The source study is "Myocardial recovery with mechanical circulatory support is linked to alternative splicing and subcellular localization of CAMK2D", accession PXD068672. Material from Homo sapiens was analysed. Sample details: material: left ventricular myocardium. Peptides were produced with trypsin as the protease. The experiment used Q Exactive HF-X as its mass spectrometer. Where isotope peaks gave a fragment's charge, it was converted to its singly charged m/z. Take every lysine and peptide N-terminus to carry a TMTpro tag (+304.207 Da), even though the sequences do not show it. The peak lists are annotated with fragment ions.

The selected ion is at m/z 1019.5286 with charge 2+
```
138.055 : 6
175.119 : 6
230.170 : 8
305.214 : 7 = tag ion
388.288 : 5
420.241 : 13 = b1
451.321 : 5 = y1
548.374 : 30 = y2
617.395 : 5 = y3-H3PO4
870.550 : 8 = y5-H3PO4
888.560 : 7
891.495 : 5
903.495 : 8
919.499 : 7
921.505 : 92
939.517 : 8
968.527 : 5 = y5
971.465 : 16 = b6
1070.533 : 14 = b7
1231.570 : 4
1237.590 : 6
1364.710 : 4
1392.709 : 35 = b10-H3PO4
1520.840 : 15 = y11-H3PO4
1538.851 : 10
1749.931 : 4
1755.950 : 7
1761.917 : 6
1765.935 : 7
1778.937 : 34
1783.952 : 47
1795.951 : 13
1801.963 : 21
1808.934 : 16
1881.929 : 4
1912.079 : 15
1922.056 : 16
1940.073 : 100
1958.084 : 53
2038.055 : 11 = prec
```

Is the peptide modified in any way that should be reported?
Yes, the peptide bears phosphorylation on S10.

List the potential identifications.
DSSFTEVPRS[+79.9663]PK (very strong, 99%)